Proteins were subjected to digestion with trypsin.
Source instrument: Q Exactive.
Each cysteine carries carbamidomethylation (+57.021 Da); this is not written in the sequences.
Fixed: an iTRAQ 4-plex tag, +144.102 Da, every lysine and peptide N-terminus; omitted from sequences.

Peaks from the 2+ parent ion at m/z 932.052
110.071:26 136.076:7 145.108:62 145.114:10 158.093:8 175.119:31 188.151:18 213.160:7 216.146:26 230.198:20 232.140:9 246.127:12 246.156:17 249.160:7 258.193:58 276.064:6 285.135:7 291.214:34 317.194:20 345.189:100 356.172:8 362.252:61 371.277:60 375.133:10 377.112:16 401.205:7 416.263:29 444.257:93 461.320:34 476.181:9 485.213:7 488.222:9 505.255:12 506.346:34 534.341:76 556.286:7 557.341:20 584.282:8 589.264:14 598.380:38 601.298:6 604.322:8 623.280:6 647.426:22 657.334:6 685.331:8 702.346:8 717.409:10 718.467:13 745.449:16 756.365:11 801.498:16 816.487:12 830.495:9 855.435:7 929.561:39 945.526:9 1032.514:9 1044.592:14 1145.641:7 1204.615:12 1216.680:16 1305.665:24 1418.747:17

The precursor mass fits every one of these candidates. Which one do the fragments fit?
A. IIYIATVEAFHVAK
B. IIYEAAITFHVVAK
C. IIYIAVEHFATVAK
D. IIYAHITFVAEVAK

Which one? A, IIYIATVEAFHVAK.

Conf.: 0.99
Labelled peaks: {"291.214": "y1", "362.252": "y2", "461.320": "y3", "598.380": "y4", "745.449": "y5", "816.487": "y6", "945.526": "y7", "1044.592": "y8", "1145.641": "y9", "1216.680": "y10", "258.193": "b1", "371.277": "b2", "534.341": "b3", "647.426": "b4", "718.467": "b5", "801.498": "b6-H2O", "230.198": "a1", "506.346": "a3", "285.135": "int. FH", "356.172": "int. AFH", "401.205": "int. ATVE", "485.213": "int. EAFH", "110.071": "H immonium", "136.076": "Y immonium", "145.108": "cleaved tag"}